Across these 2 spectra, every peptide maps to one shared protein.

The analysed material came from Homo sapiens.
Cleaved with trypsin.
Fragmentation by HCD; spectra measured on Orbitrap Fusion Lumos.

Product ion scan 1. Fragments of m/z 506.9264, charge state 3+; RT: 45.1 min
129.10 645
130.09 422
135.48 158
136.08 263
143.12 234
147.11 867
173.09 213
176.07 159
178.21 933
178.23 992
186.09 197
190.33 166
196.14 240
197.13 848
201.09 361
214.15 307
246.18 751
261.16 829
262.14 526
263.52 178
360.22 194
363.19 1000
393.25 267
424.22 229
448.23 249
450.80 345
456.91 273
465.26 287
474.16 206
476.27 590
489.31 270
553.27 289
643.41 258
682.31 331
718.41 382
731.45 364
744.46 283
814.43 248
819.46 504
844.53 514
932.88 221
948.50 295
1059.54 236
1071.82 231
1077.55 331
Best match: QLAEEETK(gg)ITDK, high, 99%
Fragment ions: 129.10 y1-H2O, 130.09 y1-NH3, 147.11 y1, 173.09 y3-H2O++, 214.15 a2, 262.14 y2, 363.19 y3, 424.22 b4-H2O, 476.27 y4, 553.27 b5-H2O, 718.41 y5, 819.46 y6, 948.50 y7, 1077.55 y8

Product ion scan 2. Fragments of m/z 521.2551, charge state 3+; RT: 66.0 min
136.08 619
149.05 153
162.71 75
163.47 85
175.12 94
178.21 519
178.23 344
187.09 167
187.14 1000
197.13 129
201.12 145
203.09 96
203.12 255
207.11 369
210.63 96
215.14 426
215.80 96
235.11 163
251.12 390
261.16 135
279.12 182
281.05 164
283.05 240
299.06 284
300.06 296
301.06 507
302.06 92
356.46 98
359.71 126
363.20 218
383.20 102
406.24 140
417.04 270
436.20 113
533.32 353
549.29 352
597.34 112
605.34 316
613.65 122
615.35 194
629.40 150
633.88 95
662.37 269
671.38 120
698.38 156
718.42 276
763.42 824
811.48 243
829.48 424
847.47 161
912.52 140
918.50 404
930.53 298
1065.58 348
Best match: YAMMFAELK(gg)STR, high, 99%
Fragment ions: 136.08 immonium Y, 175.12 y1, 207.11 a2, 235.11 b2, 359.71 y5++, 363.20 y3, 605.34 y4, 718.42 y5, 847.47 y6, 918.50 y7, 1065.58 y8

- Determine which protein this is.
  E3 ubiquitin-protein ligase HUWE1 (HUWE1, Q7Z6Z7).